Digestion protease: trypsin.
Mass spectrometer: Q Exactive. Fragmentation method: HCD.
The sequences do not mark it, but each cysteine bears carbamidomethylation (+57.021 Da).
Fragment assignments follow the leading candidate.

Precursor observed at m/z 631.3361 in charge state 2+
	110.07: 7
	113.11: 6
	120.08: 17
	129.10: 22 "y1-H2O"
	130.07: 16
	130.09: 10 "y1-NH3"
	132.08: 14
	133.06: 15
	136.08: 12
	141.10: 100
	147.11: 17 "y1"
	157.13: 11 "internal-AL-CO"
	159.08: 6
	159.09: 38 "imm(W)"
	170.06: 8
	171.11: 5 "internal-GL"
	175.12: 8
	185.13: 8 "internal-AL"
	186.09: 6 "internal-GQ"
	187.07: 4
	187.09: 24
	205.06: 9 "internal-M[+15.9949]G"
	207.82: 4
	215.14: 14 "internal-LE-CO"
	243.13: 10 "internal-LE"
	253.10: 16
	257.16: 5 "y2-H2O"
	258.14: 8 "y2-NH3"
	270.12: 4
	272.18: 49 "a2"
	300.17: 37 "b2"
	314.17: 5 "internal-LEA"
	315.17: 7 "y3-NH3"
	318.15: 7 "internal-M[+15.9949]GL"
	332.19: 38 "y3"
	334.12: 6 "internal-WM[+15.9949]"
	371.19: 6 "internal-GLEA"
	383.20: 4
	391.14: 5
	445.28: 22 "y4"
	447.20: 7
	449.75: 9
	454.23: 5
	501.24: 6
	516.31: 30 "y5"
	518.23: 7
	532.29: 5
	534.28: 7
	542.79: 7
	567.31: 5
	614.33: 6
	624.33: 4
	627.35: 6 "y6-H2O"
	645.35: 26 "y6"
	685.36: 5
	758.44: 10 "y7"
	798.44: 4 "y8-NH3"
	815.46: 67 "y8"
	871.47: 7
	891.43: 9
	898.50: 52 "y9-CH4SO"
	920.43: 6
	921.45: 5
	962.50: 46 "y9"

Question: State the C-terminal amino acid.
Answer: K (lysine).

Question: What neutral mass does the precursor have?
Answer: 1260.658 Da, found by subtracting 1.00728 from the m/z and multiplying the difference by 2.

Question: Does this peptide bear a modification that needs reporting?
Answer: Yes, as follows: oxidation on M3.

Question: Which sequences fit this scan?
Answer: LWM[+15.9949]GLEALGQK, probability 0.99

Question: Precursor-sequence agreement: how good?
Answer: theoretical_mz=631.3341; error=+3.2 ppm.

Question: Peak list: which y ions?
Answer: y1, y3, y4, y5, y6, y7, y8 and y9.

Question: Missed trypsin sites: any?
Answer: No.

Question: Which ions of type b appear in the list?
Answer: b2.